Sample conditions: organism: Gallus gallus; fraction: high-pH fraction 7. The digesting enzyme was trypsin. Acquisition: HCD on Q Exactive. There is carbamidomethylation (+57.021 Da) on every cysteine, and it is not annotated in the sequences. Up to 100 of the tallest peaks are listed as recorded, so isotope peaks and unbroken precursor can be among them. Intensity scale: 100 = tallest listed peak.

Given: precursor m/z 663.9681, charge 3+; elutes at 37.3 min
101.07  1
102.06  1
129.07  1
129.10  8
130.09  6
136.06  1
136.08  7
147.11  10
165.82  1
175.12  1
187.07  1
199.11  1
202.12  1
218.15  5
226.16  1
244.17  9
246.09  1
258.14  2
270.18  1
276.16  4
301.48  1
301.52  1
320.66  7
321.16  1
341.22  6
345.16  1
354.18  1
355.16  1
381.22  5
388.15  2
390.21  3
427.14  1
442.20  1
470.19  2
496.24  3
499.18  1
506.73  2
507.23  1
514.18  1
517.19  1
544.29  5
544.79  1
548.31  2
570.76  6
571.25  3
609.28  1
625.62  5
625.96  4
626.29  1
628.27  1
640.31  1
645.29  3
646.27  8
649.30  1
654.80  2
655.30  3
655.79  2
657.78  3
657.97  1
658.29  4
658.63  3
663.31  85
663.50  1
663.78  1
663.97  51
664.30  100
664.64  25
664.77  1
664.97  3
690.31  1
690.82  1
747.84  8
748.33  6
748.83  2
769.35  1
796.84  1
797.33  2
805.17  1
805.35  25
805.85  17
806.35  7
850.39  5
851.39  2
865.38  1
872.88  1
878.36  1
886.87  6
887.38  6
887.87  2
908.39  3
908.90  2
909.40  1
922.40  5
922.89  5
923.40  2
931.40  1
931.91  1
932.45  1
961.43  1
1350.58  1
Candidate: DRRPDNEEQPAADDYAK - secure, 99%
Modified residues: none
Molecular formula: C81H124N26O33
Calculated mass: 1988.8824 Da
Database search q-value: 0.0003
Neutral mass: 1988.882 Da
Order not fixed by the main ion series: R2-D5, N6-E7, P10-A11
Peak assignments:
imm. Q 101.07
imm. E 102.06
y(1)-H2O 129.10
y(1)-NH3 130.09
imm. Y 136.08
y(1) 147.11
AD internal 187.07
y(2) 218.15
b(5)++ 320.66
b(5)++ isotope 321.16
EQP internal 355.16
y(3) 381.22
b(7)++ 442.20
PAADD internal 470.19
y(4) 496.24
b(8)++ 506.73
b(8)++ isotope 507.23
b(9)++ 570.76
y(16)+++ 625.62
y(16)+++ isotope 625.96
y(16)+++ 2nd isotope 626.29
b(5) 640.31
b(11)++ 654.80
parent-H2O+++ 657.97
parent-NH3+++ 658.29
parent-NH3+++ isotope 658.63
parent+++ 663.97
parent+++ isotope 664.30
parent+++ 2nd isotope 664.64
parent+++ 3rd isotope 664.97
b(12)++ 690.31
b(12)++ isotope 690.82
b(13)++ 747.84
b(13)++ isotope 748.33
b(13)++ 2nd isotope 748.83
b(14)-NH3++ 796.84
b(14)++ 805.35
b(14)++ isotope 805.85
b(14)++ 2nd isotope 806.35
y(8) 850.39
b(7)-H2O 865.38
b(15)-NH3++ 878.36
b(15)++ 886.87
b(16)++ 922.40
b(16)++ isotope 922.89
b(16)++ 2nd isotope 923.40
y(9)-NH3 961.43
y(12) 1350.58